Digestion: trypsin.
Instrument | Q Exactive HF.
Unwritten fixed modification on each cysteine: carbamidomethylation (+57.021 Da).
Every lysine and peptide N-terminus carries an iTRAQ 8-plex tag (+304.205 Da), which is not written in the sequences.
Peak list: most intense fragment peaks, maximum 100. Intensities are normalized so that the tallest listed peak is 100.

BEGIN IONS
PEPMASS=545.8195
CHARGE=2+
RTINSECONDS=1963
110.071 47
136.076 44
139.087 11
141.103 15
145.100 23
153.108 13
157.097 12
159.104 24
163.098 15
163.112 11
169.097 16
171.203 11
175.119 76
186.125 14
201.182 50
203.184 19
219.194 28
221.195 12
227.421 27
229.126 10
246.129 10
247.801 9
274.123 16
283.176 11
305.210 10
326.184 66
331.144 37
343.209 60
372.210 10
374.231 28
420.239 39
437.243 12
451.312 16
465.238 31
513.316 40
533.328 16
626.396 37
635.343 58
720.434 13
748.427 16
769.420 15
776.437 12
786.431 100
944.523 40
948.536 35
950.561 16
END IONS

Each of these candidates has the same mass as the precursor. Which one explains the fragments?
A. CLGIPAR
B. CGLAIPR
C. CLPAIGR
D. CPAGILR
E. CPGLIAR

Select A (CLGIPAR). Matched b and y ion counts: 7 for A, 4 for B, 4 for C, 3 for D and 3 for E.

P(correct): 95%
Interpreted peaks:
y1 175.119
y2-NH3 229.126
tag ion 305.210
y3-NH3 326.184
y3 343.209
a1 437.243
b1 465.238
y5 513.316
y6 626.396
b3 635.343
a4 720.434
b4 748.427